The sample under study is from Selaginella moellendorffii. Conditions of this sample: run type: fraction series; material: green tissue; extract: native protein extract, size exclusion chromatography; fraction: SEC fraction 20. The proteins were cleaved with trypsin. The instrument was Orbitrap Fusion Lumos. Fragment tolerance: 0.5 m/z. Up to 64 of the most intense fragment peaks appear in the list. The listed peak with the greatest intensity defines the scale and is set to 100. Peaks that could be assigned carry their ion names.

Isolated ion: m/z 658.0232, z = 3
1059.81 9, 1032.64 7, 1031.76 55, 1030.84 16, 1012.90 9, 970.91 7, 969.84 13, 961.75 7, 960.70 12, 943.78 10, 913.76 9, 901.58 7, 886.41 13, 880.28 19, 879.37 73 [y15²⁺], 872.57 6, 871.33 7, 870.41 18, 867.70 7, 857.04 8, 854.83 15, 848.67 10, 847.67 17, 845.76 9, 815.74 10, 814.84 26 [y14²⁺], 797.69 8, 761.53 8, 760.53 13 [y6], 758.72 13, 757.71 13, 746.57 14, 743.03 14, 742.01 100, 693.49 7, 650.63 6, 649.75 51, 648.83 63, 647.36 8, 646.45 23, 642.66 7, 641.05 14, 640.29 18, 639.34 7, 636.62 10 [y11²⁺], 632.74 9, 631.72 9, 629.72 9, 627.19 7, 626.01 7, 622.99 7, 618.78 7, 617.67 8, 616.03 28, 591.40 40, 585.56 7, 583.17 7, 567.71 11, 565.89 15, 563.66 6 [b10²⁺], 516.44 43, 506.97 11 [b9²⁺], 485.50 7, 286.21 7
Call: SKEIENVLVLSGDHLYR (confidence 98%)
Formula: C87H142N24O28
Precursor error: +2.6 ppm
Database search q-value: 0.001
Precursor neutral mass: 1971.048 Da
Residues the ladder does not order: S1-K2, I4-N6, V7-V9, G12-R17